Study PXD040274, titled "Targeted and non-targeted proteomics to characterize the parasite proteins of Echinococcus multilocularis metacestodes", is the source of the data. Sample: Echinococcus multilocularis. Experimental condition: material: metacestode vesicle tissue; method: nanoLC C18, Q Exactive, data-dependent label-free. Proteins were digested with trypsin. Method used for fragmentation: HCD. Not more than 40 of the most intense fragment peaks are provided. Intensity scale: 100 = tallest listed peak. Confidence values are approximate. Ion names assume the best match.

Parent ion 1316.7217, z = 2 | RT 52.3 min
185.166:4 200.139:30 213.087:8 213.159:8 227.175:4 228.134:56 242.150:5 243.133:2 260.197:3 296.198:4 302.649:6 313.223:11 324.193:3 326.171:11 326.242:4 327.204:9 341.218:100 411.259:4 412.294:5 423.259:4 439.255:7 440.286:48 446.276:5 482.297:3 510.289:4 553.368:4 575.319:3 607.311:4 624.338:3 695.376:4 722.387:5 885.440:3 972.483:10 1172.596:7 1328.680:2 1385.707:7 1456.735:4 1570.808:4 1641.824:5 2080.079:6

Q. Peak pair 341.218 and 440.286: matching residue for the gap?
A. The observed gap, 99.068, agrees with the residue mass of valine (V), 99.068.

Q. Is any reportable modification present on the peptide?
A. No.

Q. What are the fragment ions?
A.
* 260.20 = y2
* 446.28 = y3
* 575.32 = y4
* 722.39 = y5
* 972.48 = y7
* 1172.60 = y9
* 1328.68 = y11
* 1385.71 = y12
* 1456.74 = y13
* 1641.82 = y15
* 2080.08 = y19
* 228.13 = b2
* 341.22 = b3
* 440.29 = b4
* 553.37 = b5
* 324.19 = b3-NH3
* 423.26 = b4-NH3
* 200.14 = a2
* 313.22 = a3
* 412.29 = a4
* 185.17 = internal-LV-CO
* 213.09 = internal-PD
* 213.16 = internal-LV
* 227.18 = internal-IL
* 326.17 = internal-IPD
* 326.24 = internal-ILV
* 439.26 = internal-IPDL
* 510.29 = internal-PDLLA
* 624.34 = internal-PDLLAN

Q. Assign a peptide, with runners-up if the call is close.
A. NILVIPDLLANAGGVTVSYFEWLK
P(correct): 0.99

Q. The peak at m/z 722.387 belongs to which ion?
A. At m/z 722.387 the ion is y5, which denotes the last 5 residues (FEWLK), charge 1+.

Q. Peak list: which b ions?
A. b2, b3, b4 and b5.